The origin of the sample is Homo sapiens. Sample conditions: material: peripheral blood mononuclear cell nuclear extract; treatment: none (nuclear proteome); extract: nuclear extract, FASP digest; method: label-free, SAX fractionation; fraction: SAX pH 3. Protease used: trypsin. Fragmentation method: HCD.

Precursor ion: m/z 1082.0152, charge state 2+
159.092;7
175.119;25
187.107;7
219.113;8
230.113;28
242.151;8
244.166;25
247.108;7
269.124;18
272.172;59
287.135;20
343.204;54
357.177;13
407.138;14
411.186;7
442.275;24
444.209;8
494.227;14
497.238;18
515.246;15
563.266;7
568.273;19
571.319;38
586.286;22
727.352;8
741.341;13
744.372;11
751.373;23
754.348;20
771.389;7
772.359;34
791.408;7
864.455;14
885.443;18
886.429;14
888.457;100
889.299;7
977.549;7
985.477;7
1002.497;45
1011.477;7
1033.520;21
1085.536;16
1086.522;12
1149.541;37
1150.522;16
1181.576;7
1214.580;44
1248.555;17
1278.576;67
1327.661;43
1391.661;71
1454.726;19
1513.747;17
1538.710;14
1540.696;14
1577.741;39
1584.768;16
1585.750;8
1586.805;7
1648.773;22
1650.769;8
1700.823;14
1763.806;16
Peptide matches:
1. ASQLDAWLEM(+15.99)NPGYEVAPR, probability 0.99
Molecular formula: C95H143N25O31S
Matched intensity: 70%
Bond coverage: 15 of 18
Protein's organism: Homo sapiens
Measured neutral mass: 2162.016 Da
Fragment assignments:
- 159.092: imm(W)
- 175.119: y1
- 242.151: int. QL
- 269.124: b3-H2O
- 272.172: y2
- 287.135: b3
- 343.204: y3
- 357.177: int. QLD
- 442.275: y4
- 444.209: int. SQLD
- 497.238: b5-H2O
- 515.246: b5
- 568.273: b6-H2O
- 571.319: y5
- 586.286: b6
- 754.348: b7-H2O
- 772.359: b7
- 791.408: y7
- 885.443: b8
- 888.457: y8
- 985.477: y9-NH3
- 1002.497: y9
- 1085.536: y10-CH4SO
- 1149.541: y10
- 1214.580: y11-CH4SO
- 1278.576: y11
- 1327.661: y12-CH4SO
- 1391.661: y12
- 1513.747: y13-CH4SO
- 1577.741: y13
- 1648.773: y14
- 1763.806: y15